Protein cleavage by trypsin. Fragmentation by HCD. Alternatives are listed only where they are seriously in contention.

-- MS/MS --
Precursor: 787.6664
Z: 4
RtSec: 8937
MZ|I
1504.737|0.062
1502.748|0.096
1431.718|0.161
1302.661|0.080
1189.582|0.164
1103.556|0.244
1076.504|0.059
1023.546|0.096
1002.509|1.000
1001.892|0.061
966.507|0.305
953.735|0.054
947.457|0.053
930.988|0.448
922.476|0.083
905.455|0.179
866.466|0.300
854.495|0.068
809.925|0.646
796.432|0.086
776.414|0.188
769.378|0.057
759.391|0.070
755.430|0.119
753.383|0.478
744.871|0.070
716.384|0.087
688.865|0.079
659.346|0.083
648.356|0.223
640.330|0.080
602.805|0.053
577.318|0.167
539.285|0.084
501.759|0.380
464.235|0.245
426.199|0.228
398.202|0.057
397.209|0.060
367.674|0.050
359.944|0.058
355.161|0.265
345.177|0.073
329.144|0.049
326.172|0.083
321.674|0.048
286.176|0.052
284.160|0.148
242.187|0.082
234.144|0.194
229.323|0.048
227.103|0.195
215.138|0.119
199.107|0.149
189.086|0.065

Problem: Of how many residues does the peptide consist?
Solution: The peptide has 29 residues.

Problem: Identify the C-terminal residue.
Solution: That is lysine (K).

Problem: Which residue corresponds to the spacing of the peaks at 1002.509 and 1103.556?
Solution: The residue mass of threonine (T) is 101.048, which matches the gap of 101.047.

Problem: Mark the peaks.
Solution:
234.144 → y(2)
464.235 → y(4)
577.318 → y(5)
648.356 → y(6)
776.414 → y(7)
905.455 → y(8)
1002.509 → y(9)
501.759 → y(9)(2+)
1103.556 → y(10)
189.086 → b(2)
755.430 → b(7)
854.495 → b(8)
688.865 → b(13)(2+)
753.383 → b(14)(2+)
809.925 → b(15)(2+)
866.466 → b(16)(2+)
930.988 → b(17)(2+)
966.507 → b(18)(2+)
345.177 → y(3)-18
759.391 → y(7)-17
1302.661 → y(24)-17(2+)
284.160 → b(3)-18
744.871 → b(14)-17(2+)
922.476 → b(17)-17(2+)
199.107 → int. TP
215.138 → int. LT
227.103 → int. PE
242.187 → int. IK
286.176 → int. ALT
326.172 → int. PEV
329.144 → int. EQA
355.161 → int. PEQ
426.199 → int. PEQA
539.285 → int. PEQAI
640.330 → int. PEQAIT

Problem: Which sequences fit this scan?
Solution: TSIKPEVVVGNHDELLEALTPEQAITESK (prob. 0.99)

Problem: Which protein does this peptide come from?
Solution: Iron-sulfur cluster-binding protein, gltD family (CT2247, Q8KAB6), residues 484 to 512.

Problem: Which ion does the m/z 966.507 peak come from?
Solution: The ion at m/z 966.507 is b(18)(2+), corresponding to the first 18 residues (TSIKPEVVVGNHDELLEA), charge 2+.